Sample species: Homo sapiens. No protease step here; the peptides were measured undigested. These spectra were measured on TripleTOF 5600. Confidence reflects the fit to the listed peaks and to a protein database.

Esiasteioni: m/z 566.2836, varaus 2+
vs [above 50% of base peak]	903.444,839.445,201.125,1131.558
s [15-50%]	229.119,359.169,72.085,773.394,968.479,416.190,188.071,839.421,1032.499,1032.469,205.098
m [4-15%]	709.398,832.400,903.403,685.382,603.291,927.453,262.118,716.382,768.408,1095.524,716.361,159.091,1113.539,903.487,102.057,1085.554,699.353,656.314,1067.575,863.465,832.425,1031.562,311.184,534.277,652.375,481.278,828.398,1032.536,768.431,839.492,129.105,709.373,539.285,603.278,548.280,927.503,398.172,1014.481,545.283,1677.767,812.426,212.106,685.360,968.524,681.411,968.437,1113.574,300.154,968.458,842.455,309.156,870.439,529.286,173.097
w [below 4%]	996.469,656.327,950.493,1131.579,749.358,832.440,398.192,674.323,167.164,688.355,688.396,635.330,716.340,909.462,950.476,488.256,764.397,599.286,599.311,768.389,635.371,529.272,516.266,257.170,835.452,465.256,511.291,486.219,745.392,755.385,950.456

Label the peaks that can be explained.
903.44 = y8 | 839.45 = y8-CH4SO | 201.13 = a2 | 1131.56 = parent | 229.12 = b2 | 359.17 = y3 | 773.39 = b7 | 416.19 = y4 | 1032.50 = y9 | 205.10 = y1 | 709.40 = b7-CH4SO | 685.38 = y6 | 603.29 = b5 | 262.12 = y2 | 716.38 = b6 | 768.41 = y7-CH4SO | 159.09 = imm(W) | 699.35 = b6-NH3 | 832.43 = y7 | 652.38 = b6-CH4SO | 1014.48 = y9-H2O | 300.15 = b3 | 842.46 = a8 | 870.44 = b8 | 909.46 = b9-H2O | 529.27 = y5 | 755.39 = b7-H2O

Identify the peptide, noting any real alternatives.
VEAM[+15.9949]RLGPGW
Conf.: 99%

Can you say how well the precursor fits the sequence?
Since the calculated m/z is 566.2844, the error works out to -1.4 ppm.

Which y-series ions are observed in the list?
y1, y2, y3, y4, y5, y6, y7, y8 and y9.

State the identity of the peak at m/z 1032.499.
That peak, m/z 1032.499, is y9: the last 9 residues (EAMRLGPGW), charge 1+.